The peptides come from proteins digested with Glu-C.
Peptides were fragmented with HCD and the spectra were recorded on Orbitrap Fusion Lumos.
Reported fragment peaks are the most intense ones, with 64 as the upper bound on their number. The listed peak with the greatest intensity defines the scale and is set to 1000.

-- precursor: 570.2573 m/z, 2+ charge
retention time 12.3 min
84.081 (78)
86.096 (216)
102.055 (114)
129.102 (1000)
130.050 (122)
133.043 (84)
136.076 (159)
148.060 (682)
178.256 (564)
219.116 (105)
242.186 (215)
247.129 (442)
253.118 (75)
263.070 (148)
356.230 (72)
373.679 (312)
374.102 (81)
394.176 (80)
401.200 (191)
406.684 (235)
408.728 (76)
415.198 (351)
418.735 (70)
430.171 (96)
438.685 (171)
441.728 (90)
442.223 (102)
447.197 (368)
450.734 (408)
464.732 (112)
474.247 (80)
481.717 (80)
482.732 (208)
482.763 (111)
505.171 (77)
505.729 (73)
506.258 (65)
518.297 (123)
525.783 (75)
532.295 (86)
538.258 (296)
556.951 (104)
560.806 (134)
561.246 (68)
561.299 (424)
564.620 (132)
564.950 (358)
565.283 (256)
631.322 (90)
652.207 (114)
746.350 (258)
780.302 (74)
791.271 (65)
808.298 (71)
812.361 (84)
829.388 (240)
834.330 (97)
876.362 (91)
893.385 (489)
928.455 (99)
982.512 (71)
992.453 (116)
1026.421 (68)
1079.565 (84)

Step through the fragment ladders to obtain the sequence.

Precursor (2+) at m/z 570.2573: neutral mass 1138.500 Da.

y series | from C-terminus | start H2O + H+ (19.018):
y1 148.060: +129.042 = E
y2 247.129: +99.069 = V
y ion 1026.421: +779.292 = an unassigned stretch
From the last y ion up to MH+: 113.09 = L/I

b series (read from the N-terminus; start 1.007, a proton):
b2 242.186: +241.179 = a gap that may be K + L/I (this step gives no order)
b3 356.230: +114.044 = N
b5 631.322: +275.092 = a gap that may be M(+15.99) + Q (this step gives no order)
b6 746.350: +115.028 = D
b7 893.385: +147.035 = M(+15.99)
b8 992.453: +99.068 = V
The gap from the last b ion to the whole peptide (MH+, less water) is 129.04, which corresponds to E

Given the precursor mass, the b ion at 242.186 and the y ion at 1026.421 break bonds that are 128.09 apart: K

Reading, N- to C-terminus: LKN[275.092 Da]DM[+15.9949]VE (unresolved stretches are given as masses). Mass does not tell L from I, so L stands for either.

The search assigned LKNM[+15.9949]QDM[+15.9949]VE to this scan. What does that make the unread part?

275.092 Da is M[+15.9949]Q, whose residues add up to 275.094.
Whole peptide: calculated 1138.500 Da, measured 1138.500.

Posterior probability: 99%
Peaks accounted for:
148.060,y1
893.385,b7
247.129,y2
447.197,b7++
373.679,b6++
538.258,p-CH4SO++
746.350,b6
829.388,b7-CH4SO
86.096,immonium L/I
242.186,b2
438.685,b7-NH3++
130.050,y1-H2O
992.453,b8
102.055,immonium E
928.455,b8-CH4SO
834.330,y7-CH4SO
876.362,b7-NH3
631.322,b5
84.081,immonium K-NH3
505.171,NM[+15.9949]QD internal
356.230,b3
561.246,p-H2O++
1026.421,y8